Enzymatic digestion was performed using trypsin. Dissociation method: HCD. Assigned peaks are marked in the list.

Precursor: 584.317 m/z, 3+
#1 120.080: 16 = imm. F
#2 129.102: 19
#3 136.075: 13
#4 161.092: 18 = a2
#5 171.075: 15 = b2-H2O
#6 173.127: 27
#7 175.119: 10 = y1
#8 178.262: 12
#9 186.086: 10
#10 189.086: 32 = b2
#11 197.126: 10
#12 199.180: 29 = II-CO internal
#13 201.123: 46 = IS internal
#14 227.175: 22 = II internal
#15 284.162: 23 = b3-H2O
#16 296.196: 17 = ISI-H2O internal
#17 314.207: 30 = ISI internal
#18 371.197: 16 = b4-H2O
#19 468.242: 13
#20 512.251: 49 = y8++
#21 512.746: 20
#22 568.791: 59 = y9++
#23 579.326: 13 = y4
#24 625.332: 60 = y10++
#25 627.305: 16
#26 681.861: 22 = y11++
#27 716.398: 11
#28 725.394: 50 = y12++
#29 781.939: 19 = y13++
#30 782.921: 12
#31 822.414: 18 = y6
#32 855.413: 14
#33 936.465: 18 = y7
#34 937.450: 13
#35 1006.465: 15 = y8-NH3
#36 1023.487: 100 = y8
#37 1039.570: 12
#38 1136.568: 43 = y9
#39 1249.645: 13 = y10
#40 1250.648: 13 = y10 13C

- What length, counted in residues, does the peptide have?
  Number of residues: 15.

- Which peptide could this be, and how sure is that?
  STISIIISNNEEKFR (99%)

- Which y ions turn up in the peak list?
  y1, y4, y6, y7, y8, y9, y10, y11, y12 and y13.